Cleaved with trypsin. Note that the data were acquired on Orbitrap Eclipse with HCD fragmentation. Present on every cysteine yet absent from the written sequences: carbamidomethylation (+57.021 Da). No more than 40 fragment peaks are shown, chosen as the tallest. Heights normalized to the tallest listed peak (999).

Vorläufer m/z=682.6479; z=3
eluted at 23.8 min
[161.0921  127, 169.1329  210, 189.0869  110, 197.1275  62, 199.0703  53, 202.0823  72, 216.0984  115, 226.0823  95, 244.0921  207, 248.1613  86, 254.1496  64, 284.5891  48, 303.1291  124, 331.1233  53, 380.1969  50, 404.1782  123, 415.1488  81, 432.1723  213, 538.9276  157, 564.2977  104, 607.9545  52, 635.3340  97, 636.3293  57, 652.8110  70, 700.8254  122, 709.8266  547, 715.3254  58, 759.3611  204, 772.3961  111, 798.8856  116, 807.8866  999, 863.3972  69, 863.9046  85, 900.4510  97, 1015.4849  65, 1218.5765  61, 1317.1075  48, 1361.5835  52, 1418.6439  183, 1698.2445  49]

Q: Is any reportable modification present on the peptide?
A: No, none.

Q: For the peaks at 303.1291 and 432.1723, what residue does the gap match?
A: The spacing comes out at 129.0432. That corresponds to glutamate (E), residue mass 129.0426.

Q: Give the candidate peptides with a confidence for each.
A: TSNEPVGGSTTDQHASASATK
Estimated probability: 99%

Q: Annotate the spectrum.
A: 248.1613 -> y_2; 564.2977 -> y_6; 635.3340 -> y_7; 772.3961 -> y_8; 900.4510 -> y_9; 1015.4849 -> y_10; 652.8110 -> y_13^2; 1418.6439 -> y_15; 709.8266 -> y_15^2; 759.3611 -> y_16^2; 807.8866 -> y_17^2; 189.0869 -> b_2; 303.1291 -> b_3; 432.1723 -> b_4; 700.8254 -> y_15-H2O^2; 798.8856 -> y_17-H2O^2; 863.3972 -> y_18-H2O^2; 863.9046 -> y_18-NH3^2; 415.1488 -> b_4-NH3; 161.0921 -> a_2; 404.1782 -> a_4; 169.1329 -> int(PV-CO); 197.1275 -> int(PV); 202.0823 -> int(SN); 216.0984 -> int(NE-CO); 226.0823 -> int(NE-H2O); 244.0921 -> int(NE); 254.1496 -> int(PVG); 331.1233 -> int(SNE)